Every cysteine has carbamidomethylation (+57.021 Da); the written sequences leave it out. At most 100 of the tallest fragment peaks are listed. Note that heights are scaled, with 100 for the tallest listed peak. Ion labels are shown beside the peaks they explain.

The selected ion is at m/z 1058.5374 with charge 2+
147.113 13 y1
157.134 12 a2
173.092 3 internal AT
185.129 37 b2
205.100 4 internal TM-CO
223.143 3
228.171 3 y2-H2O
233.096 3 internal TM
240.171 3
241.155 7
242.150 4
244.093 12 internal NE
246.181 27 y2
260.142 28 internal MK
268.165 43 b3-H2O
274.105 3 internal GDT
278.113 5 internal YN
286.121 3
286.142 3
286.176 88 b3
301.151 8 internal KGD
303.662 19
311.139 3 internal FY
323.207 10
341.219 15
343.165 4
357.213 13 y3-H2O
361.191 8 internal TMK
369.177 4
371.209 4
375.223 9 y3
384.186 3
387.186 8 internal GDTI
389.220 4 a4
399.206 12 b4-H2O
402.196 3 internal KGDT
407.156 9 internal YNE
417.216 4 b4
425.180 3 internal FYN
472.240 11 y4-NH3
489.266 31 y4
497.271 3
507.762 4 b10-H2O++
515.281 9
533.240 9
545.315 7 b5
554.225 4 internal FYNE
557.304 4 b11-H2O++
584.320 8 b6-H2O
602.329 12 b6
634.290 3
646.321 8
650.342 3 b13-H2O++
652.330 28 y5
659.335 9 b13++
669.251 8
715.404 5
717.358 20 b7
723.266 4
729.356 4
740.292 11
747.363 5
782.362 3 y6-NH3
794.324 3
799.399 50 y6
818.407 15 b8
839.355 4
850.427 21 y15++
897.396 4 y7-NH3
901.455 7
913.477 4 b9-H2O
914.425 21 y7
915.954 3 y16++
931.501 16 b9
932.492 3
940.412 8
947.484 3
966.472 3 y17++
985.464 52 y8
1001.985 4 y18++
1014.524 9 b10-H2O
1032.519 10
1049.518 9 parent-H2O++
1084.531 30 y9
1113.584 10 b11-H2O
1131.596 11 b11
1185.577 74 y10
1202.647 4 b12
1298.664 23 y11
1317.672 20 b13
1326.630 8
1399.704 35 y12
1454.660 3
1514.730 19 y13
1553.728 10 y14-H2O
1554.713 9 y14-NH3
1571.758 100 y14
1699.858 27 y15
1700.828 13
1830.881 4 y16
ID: IATMKGDTITVADFYNEVK
Confidence in the match: 99%
Modifications: none
Precursor mass error: +2.1 ppm
Explained intensity: 84%
Protein: Foldase protein PrsA (prsA, Q8CVC6)
Location: 31-49
Protein's organism: Streptococcus mutans
Neutral mass: 2115.060 Da
Residues whose order the peaks leave open: none

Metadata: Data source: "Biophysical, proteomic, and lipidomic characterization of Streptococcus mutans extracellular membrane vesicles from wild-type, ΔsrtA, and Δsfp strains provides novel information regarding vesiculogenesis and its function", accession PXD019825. The biological material was derived from Streptococcus mutans serotype C. Experimental condition: material: cytoplasmic membrane; medium: Terleckyj defined medium; genotype: wild type. Proteolytic enzyme: trypsin. Spectrometer: Q Exactive HF.